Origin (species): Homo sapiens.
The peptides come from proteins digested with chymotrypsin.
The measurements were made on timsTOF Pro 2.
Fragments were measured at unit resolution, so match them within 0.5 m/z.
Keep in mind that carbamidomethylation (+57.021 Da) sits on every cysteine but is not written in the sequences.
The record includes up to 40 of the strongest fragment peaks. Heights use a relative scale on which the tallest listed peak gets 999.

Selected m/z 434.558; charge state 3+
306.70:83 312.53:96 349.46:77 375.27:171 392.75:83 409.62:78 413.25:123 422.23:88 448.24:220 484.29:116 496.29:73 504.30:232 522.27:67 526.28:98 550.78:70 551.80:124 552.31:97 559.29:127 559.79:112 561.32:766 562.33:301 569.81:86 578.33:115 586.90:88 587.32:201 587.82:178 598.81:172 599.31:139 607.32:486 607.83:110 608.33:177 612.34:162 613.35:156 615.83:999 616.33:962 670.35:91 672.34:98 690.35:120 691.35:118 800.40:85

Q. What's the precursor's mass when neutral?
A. By the relation M = (m/z − 1.00728) × 3, M is 1300.652 Da.

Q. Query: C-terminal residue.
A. The residue is leucine or isoleucine (L/I).

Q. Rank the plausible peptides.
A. AGARQQEGESRL [near certain, 99%]

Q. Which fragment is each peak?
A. 375.27 -> y3 +SRL, 504.30 -> y4 +E, 561.32 -> y5 +G, 690.35 -> y6 +E, 409.62 -> y7²⁺ +Q, 551.80 -> y9²⁺ +RQ, 587.32 -> y10²⁺ +A, 615.83 -> y11²⁺ +G, 484.29 -> b5, 612.34 -> b6 +Q, 306.70 -> b6²⁺, 562.33 -> y5 iso1

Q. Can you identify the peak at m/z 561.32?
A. The signal at m/z 561.32 is annotated y5: the last 5 residues (GESRL), charge 1+.

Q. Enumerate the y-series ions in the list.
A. y3, y4, y5, y6, y7, y9, y10 and y11.

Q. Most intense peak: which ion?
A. The ion y11²⁺ accounts for m/z 615.83: the last 11 residues (GARQQEGESRL), charge 2+.

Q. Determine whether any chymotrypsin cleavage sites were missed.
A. No.